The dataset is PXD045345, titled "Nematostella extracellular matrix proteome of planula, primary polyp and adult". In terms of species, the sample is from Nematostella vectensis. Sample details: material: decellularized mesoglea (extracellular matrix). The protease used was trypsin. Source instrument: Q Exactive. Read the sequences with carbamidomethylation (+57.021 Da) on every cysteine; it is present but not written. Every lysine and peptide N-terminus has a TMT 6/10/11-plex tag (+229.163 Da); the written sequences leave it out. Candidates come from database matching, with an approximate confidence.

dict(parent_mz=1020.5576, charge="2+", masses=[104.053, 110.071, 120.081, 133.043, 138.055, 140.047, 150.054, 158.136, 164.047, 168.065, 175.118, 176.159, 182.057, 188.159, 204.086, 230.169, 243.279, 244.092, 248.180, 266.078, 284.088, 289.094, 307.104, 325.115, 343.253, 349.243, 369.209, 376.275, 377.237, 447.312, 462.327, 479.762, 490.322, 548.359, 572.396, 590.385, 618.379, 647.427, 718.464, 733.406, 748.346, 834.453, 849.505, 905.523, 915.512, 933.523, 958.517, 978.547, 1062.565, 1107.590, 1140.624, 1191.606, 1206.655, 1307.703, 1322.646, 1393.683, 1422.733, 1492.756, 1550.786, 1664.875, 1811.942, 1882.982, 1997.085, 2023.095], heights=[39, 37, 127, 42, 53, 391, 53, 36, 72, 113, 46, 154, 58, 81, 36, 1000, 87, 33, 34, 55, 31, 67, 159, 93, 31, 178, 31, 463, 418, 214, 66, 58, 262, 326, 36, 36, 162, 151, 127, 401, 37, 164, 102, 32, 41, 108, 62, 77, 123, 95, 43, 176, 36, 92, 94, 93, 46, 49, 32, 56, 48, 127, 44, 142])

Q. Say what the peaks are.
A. immonium M (104.05), immonium F (120.08), cleaved tag (230.17), int. QD (244.09), a1+ (349.24), y1+ (376.28), b1+ (377.24), y2+ (447.31), a2+ (462.33), b2+ (490.32), y3+ (548.36), a3+ (590.39), b3+ (618.38), y4+ (647.43), y5+ (718.46), b4+ (733.41), b5+ (834.45), y6+ (849.51), a6+ (905.52), b6-H2O+ (915.51), b6+ (933.52), y7+ (978.55), b7+ (1062.57), y8+ (1107.59), b8+ (1191.61), y9+ (1206.66), y10+ (1307.70), b9+ (1322.65), b10+ (1393.68), y11+ (1422.73), b11+ (1492.76), y12+ (1550.79)

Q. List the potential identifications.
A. FLQDTVEEMAVTAK
Confidence in the match: firm

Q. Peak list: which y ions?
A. y1, y2, y3, y4, y5, y6, y7, y8, y9, y10, y11 and y12.

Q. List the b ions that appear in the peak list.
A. b1, b2, b3, b4, b5, b6, b7, b8, b9, b10 and b11.